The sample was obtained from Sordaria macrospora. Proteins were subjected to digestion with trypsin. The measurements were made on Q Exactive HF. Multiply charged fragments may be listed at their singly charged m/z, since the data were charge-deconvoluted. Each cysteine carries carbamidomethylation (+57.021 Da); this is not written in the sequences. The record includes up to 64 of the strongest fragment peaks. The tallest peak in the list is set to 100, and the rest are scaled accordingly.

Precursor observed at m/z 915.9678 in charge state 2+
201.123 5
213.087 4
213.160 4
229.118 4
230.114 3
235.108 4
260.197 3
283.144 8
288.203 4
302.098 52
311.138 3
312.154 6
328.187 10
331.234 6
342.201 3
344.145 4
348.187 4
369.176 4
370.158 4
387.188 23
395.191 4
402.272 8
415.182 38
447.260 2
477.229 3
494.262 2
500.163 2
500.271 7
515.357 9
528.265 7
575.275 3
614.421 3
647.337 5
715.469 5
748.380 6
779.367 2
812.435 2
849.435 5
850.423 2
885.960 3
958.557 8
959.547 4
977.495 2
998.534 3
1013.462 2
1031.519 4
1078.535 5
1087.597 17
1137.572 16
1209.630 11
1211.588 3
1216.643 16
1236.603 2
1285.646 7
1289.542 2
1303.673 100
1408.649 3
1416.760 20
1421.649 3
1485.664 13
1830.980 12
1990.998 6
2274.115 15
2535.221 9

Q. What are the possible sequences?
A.
1. ADDLISEENETVLAALK | confident

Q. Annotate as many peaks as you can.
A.
- int(IS), 201.12
- int(VL), 213.16
- int(DL), 229.12
- y2, 260.20
- b3, 302.10
- y3, 331.23
- int(DLI), 342.20
- int(DDL), 344.15
- a4, 387.19
- y4, 402.27
- b4, 415.18
- a5, 500.27
- y5, 515.36
- b5, 528.27
- y6, 614.42
- y7, 715.47
- y9, 958.56
- y10, 1087.60
- y11, 1216.64
- y12, 1303.67
- y13, 1416.76